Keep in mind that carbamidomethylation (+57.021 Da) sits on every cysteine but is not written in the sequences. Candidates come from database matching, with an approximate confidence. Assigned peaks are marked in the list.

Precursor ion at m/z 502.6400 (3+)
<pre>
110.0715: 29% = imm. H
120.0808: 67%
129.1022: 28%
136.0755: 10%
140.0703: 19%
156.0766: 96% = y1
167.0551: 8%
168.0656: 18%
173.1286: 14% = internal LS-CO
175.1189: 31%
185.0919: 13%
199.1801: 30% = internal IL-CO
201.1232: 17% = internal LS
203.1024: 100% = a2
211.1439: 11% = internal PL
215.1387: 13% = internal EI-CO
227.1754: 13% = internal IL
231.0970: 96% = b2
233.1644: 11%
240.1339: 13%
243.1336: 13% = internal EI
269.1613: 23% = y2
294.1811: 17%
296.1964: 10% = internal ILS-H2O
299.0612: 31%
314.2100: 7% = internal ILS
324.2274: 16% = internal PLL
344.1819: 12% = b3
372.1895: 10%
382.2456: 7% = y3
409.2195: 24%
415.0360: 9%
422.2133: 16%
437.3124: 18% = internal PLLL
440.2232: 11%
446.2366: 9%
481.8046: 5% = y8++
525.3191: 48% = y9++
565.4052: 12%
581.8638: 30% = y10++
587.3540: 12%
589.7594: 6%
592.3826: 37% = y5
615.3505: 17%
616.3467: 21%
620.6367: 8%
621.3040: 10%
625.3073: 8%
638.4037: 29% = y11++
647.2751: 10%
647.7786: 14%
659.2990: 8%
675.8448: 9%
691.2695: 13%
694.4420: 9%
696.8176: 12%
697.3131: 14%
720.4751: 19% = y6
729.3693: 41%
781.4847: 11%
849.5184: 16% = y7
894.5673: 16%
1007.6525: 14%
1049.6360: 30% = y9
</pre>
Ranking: {"TEILSLEKPLLLH": "very likely, 90%"}
Matched intensity: 55%
From protein: NIF3-like protein 1 (NIF3L1, Q9GZT8)
Residues: 235-247
Protein's organism: Homo sapiens
Order taken from the database: T1-E2, P9-L10

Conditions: Sampled organism(s): Homo sapiens. Fragmentation by HCD.